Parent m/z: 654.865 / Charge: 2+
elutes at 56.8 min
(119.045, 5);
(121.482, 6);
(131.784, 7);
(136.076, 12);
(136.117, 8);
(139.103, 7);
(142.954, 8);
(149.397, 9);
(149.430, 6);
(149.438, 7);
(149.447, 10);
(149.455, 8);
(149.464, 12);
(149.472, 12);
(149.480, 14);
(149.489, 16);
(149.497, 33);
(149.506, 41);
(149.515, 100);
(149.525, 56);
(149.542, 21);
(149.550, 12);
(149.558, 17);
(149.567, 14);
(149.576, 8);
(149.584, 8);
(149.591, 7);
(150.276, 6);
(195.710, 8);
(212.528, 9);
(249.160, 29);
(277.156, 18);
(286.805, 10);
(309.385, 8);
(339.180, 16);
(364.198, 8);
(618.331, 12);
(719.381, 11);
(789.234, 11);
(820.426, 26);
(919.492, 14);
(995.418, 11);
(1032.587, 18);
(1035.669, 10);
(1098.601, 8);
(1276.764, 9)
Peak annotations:
y5: 618.331
y6: 719.381
y7: 820.426
y8: 919.492
y9: 1032.587
b2: 277.156
a2: 249.160
immonium Y: 136.076
Putative peptide: YILVTTPTC[+57.0215]IK
Confidence: 0.99
Modified residues: carbamidomethylation on C9
Theoretical neutral mass: 1307.7159 Da
Share of listed intensity explained: 20%
Backbone bonds with an ion: 5 of 10
Source protein: ubiquitinyl hydrolase 1 (PBANKA_1033800, A0A509ARJ5)
Protein's organism: Plasmodium berghei
Precursor neutral mass: 1307.715 Da

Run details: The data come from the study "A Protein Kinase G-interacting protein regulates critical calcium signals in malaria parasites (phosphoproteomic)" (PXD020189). Species of origin: Plasmodium berghei ANKA. The study examines how the cGMP-dependent protein kinase PKG controls calcium signals in malaria parasites through its partner protein ICM1. Phosphoproteomic analysis in Plasmodium berghei gametocytes maps a densely phosphorylated ICM1 region whose phosphorylation depends on PKG activity. Sample details: strain: ANKA. Cleaved with trypsin. The instrument in this experiment was Orbitrap Fusion Lumos.